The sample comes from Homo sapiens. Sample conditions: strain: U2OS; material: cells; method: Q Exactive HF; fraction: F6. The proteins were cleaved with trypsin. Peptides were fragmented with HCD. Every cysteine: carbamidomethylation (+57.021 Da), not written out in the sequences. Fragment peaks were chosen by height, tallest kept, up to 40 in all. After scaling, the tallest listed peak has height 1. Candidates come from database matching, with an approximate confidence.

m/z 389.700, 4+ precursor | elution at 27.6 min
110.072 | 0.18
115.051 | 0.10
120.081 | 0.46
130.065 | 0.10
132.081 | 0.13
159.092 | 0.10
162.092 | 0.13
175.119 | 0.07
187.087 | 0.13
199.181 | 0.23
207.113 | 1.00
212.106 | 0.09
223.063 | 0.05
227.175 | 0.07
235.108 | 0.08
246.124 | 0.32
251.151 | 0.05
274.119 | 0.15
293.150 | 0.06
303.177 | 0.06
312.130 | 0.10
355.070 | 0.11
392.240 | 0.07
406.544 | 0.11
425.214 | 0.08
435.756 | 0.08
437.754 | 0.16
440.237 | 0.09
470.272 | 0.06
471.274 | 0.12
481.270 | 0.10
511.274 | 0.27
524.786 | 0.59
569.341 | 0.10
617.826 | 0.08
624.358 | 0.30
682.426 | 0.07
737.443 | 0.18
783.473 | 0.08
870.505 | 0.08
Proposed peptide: SFSWSSHLIAHQR (very high)
PTMs: none | Chemical formula: C70H102N22O19 | Monoisotopic mass: 1554.7692 Da | Intensity explained: 76% | Protein match: Zinc finger protein 606 (ZNF606, Q8WXB4) | Residues: 576-588 | Neutral mass: 1554.771 Da | Order taken from the database: S1-F2
Fragment matches:
a2 207.113
y9(2+) 524.786
immonium F 120.081
SW-28 internal 246.124
y5 624.358
y4 511.274
LI-28 internal 199.181
y6 737.443
immonium H 110.072
y7(2+) 437.754
SW internal 274.119
immonium W 159.092
SSH internal 312.130
y8(2+) 481.270
y3 440.237
y3-17(2+) 212.106
y10(2+) 617.826
b2 235.108
SSHL internal 425.214
LI internal 227.175
y1 175.119
y2 303.177
HL internal 251.151